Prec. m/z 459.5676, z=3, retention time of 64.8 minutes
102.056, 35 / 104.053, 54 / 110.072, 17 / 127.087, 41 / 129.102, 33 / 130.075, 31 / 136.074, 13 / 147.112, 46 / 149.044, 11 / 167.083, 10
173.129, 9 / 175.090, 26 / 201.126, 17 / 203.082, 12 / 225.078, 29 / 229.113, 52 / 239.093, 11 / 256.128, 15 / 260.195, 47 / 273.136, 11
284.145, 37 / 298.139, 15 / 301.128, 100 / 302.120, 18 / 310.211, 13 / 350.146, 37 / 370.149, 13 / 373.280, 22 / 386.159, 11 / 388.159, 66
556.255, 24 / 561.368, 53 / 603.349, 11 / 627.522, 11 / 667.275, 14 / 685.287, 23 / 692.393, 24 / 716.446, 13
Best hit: YHSPAEMTSLLK (99%)
Modified residues: none; Elemental formula: C61H97N15O19S; Theoretical neutral mass: 1375.6806 Da; Mass error: +0.3 ppm; Matched intensity: 61%; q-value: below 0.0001; Source protein: Polysaccharide pyruvyl transferase domain-containing protein (SP_0355, A0A0H2UNJ0); Residues: 252-263
Ion assignments:
102.056, 35 [immonium E] / 104.053, 54 [immonium M] / 110.072, 17 [immonium H] / 127.087, 41 [unknown] / 129.102, 33 [y1-H2O] / 130.075, 31 [unknown] / 136.074, 13 [immonium Y] / 147.112, 46 [y1] / 149.044, 11 [unknown] / 167.083, 10 [unknown]
173.129, 9 [unknown] / 175.090, 26 [unknown] / 201.126, 17 [unknown] / 203.082, 12 [unknown] / 225.078, 29 [unknown] / 229.113, 52 [unknown] / 239.093, 11 [unknown] / 256.128, 15 [internal-SPA] / 260.195, 47 [y2] / 273.136, 11 [a2]
284.145, 37 [unknown] / 298.139, 15 [internal-PAE] / 301.128, 100 [b2] / 302.120, 18 [unknown] / 310.211, 13 [unknown] / 350.146, 37 [unknown] / 370.149, 13 [b3-H2O] / 373.280, 22 [y3] / 386.159, 11 [unknown] / 388.159, 66 [b3]
556.255, 24 [b5] / 561.368, 53 [y5] / 603.349, 11 [unknown] / 627.522, 11 [unknown] / 667.275, 14 [b6-H2O] / 685.287, 23 [b6] / 692.393, 24 [y6] / 716.446, 13 [unknown]

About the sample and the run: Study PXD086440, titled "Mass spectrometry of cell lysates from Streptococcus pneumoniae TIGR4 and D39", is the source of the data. Species in the dataset: Streptococcus pneumoniae TIGR4 and Streptococcus pneumoniae D39. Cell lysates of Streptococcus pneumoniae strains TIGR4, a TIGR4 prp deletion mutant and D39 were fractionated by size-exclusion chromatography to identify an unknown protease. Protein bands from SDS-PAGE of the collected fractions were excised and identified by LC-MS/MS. Sample details: strain: TIGR4; genotype: wild type; material: cell lysate; extract: size-exclusion fractions 4-5, >10 kDa, SDS-PAGE band. Protein cleavage by trypsin. Spectra were acquired on Q Exactive HF.